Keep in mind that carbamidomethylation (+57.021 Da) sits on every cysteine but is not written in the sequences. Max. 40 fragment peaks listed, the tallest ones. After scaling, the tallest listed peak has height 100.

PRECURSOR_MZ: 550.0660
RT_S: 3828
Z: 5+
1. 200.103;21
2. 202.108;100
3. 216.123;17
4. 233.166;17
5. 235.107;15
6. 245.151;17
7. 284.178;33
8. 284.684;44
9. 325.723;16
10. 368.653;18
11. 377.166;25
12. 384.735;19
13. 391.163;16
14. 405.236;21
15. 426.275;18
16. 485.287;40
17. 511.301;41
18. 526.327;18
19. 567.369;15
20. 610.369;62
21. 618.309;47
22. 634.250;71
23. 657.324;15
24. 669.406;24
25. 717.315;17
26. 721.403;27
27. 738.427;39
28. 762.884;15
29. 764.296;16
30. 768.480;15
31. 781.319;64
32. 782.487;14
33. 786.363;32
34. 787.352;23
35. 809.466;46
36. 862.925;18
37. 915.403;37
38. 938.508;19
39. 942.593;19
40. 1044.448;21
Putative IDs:
1. M(ox)KDQDFLGAAEKEAEEEAQVNLHK: 90%
Mods: oxidation on M1 | Elemental formula: C116H184N32O43S | Theoretical neutral mass: 2745.2916 Da | Precursor mass error: +0.7 ppm | Share of listed intensity explained: 45% | Bonds covered: 11 of 23 | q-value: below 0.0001 | From protein: Uncharacterized protein (Esi_0020_0173, D8LI03) | Protein positions: 108-131 | Organism: Ectocarpus siliculosus | Precursor neutral mass: 2745.294 Da | Residues the ladder does not order: M1-D3, Q4-D5, G8-A9, A10-E11, K12-E16, N21-K24
Annotated peaks: 200.103: int AQ | 391.163: b3 | 405.236: y7²⁺ | 511.301: y4 | 610.369: y5 | 618.309: y17³⁺ | 634.250: b5 | 721.403: y6-NH3 | 738.427: y6 | 762.884: y13²⁺ | 764.296: b6-NH3 | 781.319: b6 | 809.466: y7 | 862.925: y15²⁺ | 938.508: y8

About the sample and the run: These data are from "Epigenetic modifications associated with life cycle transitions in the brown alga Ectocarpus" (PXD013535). Species: Ectocarpus siliculosus. Conditions of this sample: strain: Ec32; material: histones from isolated nuclei; extract: acid-extracted histones, SDS-PAGE gel band, protease digest. Enzyme: trypsin. Which instrument and fragmentation? Q Exactive HF-X and HCD.